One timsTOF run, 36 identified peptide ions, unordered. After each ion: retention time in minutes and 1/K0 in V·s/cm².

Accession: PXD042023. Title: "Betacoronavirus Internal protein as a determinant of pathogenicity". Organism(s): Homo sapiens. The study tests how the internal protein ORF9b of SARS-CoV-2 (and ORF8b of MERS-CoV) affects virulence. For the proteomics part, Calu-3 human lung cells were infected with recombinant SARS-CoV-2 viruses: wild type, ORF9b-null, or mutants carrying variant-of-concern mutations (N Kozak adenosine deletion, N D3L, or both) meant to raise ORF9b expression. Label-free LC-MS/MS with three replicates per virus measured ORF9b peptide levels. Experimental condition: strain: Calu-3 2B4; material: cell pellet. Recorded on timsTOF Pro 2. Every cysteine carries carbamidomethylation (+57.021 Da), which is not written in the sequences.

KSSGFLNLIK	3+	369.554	32.3	0.713
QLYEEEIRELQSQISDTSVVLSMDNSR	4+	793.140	51.0	1.028
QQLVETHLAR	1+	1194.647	34.5	1.304
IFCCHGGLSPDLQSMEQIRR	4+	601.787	35.2	0.929
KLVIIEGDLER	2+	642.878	30.8	0.994
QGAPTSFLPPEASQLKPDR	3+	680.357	36.9	0.937
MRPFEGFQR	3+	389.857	23.8	0.756
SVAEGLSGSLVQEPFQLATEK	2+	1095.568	46.4	1.249
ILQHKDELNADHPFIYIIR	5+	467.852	36.7	0.812
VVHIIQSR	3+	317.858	12.7	0.699
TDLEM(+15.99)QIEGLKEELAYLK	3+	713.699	50.8	0.975
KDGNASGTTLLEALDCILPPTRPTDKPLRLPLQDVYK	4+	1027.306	50.2	1.125
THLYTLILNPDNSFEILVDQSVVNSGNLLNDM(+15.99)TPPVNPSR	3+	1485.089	55.1	1.278
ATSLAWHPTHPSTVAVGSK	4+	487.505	24.0	0.868
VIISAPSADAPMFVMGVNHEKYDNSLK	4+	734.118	41.6	0.990
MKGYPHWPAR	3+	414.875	17.2	0.798
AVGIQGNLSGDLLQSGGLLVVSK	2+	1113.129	49.6	1.290
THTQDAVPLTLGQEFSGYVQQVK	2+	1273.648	44.6	1.317
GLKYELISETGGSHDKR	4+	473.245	19.0	0.780
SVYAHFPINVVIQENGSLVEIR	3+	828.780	47.9	1.065
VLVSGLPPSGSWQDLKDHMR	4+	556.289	38.9	0.869
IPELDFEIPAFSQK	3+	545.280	50.2	0.827
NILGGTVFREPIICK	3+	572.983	39.9	0.849
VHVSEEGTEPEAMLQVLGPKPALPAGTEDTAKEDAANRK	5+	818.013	37.9	1.055
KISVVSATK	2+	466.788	10.2	0.806
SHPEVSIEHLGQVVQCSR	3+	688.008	30.5	0.942
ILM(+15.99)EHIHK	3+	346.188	9.6	0.674
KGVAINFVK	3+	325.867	22.0	0.717
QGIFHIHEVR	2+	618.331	19.8	0.943
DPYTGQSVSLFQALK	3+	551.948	45.6	0.861
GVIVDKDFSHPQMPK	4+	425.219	27.0	0.806
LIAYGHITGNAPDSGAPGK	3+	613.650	25.5	0.892
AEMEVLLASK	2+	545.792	32.7	0.884
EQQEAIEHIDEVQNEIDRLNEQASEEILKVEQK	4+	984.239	49.0	1.139
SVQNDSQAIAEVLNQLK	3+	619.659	48.1	0.921
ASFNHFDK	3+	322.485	12.2	0.678